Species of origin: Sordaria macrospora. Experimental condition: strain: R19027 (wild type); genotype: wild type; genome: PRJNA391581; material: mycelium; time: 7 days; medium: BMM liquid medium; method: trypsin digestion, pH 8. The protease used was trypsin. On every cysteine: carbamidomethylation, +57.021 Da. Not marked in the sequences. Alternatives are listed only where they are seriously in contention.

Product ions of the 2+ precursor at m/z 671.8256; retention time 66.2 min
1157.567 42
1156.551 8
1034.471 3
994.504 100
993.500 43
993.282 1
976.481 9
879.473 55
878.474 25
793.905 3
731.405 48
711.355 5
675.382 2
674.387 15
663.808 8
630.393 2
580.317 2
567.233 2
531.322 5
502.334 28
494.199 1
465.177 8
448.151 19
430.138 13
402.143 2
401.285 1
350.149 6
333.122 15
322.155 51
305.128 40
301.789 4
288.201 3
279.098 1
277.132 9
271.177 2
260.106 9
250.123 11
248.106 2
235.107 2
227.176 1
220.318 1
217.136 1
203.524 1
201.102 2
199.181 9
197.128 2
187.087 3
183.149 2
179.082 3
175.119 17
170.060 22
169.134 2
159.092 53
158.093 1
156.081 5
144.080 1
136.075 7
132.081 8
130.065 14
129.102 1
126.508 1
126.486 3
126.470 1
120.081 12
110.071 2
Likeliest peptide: WYDFGGDTIIR (confidence 99%)
Share of listed intensity explained: 44%
Backbone bonds with an ion: 8 of 10
Source protein: L-type lectin-like domain-containing protein (SMACR_07079, A0A8S8ZP51)
Protein positions: 53-63
Neutral mass: 1341.637 Da
Order not shown by the fragments: W1-Y2, G6-D7
Peak assignments: y1 +R at 175.119, y2 +I at 288.201, y3 +I at 401.285, y4 +T at 502.334, y6 +GD at 674.387, y7 +G at 731.405, y8 +F at 878.474, y9 +D at 993.500, b2 +WY at 350.149, b3 +D at 465.177, y1-17 at 158.093, y2-17 at 271.177, y9-17 at 976.481, a2 at 322.155, internal II-28 at 199.181, internal II at 227.176, internal YD at 279.098, imm F at 120.081, imm Y at 136.075, imm W at 159.092